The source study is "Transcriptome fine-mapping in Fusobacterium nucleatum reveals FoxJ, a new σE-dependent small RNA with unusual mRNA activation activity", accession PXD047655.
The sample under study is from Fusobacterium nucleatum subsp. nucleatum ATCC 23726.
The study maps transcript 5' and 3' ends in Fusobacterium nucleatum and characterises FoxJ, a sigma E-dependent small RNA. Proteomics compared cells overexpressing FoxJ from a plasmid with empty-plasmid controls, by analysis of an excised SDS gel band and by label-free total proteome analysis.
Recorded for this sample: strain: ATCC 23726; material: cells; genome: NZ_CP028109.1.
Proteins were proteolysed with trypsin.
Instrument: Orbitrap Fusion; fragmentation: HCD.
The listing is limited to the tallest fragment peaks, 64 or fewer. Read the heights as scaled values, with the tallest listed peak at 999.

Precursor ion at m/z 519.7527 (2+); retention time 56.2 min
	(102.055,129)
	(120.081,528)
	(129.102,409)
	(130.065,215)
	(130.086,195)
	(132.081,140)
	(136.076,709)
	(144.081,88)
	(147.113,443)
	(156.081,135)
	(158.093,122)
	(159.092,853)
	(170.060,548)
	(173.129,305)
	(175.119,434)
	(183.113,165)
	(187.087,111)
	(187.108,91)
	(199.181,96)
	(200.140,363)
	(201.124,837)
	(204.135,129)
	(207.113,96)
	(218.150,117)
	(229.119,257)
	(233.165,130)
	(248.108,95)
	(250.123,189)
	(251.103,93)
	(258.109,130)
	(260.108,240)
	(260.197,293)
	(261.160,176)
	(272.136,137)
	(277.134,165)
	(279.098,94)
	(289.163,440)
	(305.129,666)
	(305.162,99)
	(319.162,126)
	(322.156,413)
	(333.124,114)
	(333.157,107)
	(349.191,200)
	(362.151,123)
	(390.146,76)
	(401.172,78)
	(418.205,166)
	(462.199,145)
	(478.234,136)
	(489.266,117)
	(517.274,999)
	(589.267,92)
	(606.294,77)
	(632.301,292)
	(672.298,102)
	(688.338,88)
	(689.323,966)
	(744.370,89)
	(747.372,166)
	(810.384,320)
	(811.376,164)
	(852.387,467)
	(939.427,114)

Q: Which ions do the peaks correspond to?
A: 102.055 imm. E; 120.081 imm. F; 129.102 y1-H2O; 130.086 y1-NH3; 147.113 y1; 200.140 y2-H2O; 201.124 a2; 218.150 y2; 229.119 b2; 333.157 internal-GFQ; 349.191 y3; 462.199 internal-EGFQ; 478.234 y4; 589.267 y5-NH3; 606.294 y5; 672.298 b6-H2O; 810.384 y7; 939.427 y8

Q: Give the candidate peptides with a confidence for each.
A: VEGFQEMAK (almost certain, 99%)

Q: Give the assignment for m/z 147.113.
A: The signal at m/z 147.113 is annotated y1: the last residue (K), charge 1+.